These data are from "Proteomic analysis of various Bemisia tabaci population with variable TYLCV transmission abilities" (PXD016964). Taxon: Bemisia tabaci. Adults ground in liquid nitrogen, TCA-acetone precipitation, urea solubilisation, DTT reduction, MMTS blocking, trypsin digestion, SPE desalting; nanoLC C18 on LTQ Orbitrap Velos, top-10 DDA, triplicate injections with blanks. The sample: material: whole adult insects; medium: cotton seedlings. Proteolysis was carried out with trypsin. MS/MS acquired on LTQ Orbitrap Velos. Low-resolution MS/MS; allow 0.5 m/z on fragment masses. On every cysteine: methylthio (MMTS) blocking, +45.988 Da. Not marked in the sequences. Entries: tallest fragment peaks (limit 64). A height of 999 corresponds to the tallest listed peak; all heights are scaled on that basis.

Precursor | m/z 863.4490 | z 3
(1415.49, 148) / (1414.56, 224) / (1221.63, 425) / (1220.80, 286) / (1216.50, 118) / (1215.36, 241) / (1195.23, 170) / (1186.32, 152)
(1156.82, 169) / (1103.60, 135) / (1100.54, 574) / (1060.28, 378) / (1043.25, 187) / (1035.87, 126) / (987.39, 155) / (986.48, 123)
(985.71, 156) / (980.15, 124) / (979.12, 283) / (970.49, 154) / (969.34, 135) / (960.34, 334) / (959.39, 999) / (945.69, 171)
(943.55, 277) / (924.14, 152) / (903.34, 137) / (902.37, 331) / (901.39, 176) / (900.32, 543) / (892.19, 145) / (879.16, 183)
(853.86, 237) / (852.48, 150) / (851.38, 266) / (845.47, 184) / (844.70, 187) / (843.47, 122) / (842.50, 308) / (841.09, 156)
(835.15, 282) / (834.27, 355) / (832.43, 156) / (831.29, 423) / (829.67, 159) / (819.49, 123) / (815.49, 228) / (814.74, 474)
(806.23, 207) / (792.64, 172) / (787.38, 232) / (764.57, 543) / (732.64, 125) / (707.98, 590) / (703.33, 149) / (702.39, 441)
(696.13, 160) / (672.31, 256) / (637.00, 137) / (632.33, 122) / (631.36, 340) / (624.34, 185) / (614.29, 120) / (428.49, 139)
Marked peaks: 631.36 -> y5 | 702.39 -> y6 | 831.29 -> y7 | 902.37 -> y8 | 959.39 -> y9 | 1060.28 -> y10 | 844.70 -> y17++ | 1195.23 -> y23++ | 624.34 -> b6 | 787.38 -> b7 | 900.32 -> b8 | 987.39 -> b9 | 1215.36 -> b11 | 637.00 -> b12++ | 672.31 -> b13++ | 1414.56 -> b14 | 707.98 -> b14++ | 764.57 -> b15++ | 814.74 -> b16++ | 879.16 -> b18++ | 943.55 -> b19++ | 979.12 -> b20++ | 1035.87 -> b21++ | 1100.54 -> b22++ | 969.34 -> b9-H2O | 834.27 -> b17-H2O++ | 632.33 -> y5 isotope | 703.33 -> y6 isotope | 832.43 -> y7 isotope | 901.39 -> b8 isotope | 903.34 -> y8 isotope | 960.34 -> y9 isotope | 1216.50 -> b11 isotope | 1415.49 -> b14 isotope
Leading candidate: VVDNPVYLSDLGAALTGAEANELQK isolated at M+1
Confidence: 90%
Calculated monoisotopic mass: 2586.3177 Da
Share of listed intensity explained: 65%
Backbone bonds with an ion: 17 of 24
Neutral mass: 2587.325 Da (M+1 peak)
Residues the ladder does not order: D3-V6, D10-L11, L23-K25